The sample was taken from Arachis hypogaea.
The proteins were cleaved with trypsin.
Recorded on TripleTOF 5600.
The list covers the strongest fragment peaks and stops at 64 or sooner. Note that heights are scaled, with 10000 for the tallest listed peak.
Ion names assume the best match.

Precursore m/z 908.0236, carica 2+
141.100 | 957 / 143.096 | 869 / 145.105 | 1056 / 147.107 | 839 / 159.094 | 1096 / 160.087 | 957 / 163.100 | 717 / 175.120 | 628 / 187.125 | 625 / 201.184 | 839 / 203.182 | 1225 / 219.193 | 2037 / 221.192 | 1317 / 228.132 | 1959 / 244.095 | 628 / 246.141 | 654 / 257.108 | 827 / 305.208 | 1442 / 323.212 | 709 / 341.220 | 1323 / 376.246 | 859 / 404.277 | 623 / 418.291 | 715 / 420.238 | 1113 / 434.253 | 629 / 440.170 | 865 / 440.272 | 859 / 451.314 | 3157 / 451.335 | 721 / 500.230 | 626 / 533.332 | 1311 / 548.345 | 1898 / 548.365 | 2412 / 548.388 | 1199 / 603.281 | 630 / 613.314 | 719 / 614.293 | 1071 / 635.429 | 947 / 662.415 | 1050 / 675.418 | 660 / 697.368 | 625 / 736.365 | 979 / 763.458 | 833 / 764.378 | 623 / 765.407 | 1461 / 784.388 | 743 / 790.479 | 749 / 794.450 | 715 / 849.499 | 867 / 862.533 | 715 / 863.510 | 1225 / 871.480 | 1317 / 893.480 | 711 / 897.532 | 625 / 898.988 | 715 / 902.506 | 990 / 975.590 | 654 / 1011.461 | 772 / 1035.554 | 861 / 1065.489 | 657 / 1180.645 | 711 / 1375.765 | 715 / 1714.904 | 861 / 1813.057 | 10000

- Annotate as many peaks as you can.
  451.314 = y1, 548.365 = y2, 662.415 = y3, 763.458 = y4, 862.533 = y5, 975.590 = y6, 1375.765 = y10, 794.450 = y12 2+, 228.132 = b2, 341.220 = b3, 849.499 = y13-H2O 2+, 323.212 = b3-H2O, 1035.554 = b10-NH3, 305.208 = cleaved tag

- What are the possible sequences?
  VQIVGDDLLVTNPK(itraq8)
Match confidence: confident, 99%

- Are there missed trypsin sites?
  No, none.

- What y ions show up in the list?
  y1, y2, y3, y4, y5, y6, y10 and y12.